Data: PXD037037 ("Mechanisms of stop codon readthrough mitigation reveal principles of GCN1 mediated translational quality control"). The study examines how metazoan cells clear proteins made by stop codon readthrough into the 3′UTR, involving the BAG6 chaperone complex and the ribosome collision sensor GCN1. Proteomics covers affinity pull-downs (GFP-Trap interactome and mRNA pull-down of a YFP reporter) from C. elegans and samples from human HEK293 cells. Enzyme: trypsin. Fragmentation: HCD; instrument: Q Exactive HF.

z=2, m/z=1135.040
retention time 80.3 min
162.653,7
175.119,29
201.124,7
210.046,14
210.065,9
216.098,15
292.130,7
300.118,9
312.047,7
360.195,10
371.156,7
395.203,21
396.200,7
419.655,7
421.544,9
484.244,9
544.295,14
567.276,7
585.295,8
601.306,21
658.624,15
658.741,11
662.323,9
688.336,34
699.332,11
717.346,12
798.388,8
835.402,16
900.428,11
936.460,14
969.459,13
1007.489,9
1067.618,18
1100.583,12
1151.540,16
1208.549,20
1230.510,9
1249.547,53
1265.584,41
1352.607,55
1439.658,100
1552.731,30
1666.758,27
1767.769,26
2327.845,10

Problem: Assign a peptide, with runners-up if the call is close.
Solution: {"LSETATNLSSGGGSATFSGPSGQR": "99%"}

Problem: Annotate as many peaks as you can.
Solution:
y1: 175.119
b2: 201.124
int(TN): 216.098
int(FSG): 292.130
y3: 360.195
b5-H2O: 484.244
y5: 544.295
y12-H2O++: 567.276
b6-H2O: 585.295
y6: 601.306
y7: 688.336
b7-H2O: 699.332
b7: 717.346
y8: 835.402
b9-NH3: 900.428
y9: 936.460
y10: 1007.489
y12: 1151.540
y13: 1208.549
y14: 1265.584
y15: 1352.607
y16: 1439.658
y17: 1552.731
y18: 1666.758